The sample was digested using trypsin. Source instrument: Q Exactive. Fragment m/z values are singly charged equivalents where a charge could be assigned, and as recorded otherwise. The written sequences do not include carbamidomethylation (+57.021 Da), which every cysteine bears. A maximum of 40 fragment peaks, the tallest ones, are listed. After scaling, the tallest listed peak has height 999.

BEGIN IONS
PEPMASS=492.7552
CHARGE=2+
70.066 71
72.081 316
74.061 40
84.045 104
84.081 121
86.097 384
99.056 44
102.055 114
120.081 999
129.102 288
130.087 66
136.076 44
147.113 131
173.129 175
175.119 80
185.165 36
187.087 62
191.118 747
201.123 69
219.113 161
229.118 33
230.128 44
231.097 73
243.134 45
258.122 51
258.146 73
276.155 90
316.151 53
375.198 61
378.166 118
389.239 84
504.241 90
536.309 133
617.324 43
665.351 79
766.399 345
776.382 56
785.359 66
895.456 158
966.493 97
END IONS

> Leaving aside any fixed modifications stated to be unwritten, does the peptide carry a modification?
No, none to report.

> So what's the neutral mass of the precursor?
Evaluating 2 × (m/z − 1.00728) gives 983.496 Da.

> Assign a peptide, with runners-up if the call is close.
AFTEFLEK
How sure: firm, 99%

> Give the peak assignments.
120.081 -> F immonium; 191.118 -> a2; 86.097 -> L/I immonium; 766.399 -> y6; 129.102 -> y1-H2O; 219.113 -> b2; 895.456 -> y7-H2O; 536.309 -> y4; 147.113 -> y1; 84.081 -> K-NH3 immonium; 378.166 -> internal-FTE; 102.055 -> E immonium; 84.045 -> E-H2O immonium; 276.155 -> y2; 389.239 -> y3; 665.351 -> y5; 258.146 -> y2-H2O; 231.097 -> internal-TE; 130.087 -> y1-NH3; 243.134 -> internal-LE; 74.061 -> T immonium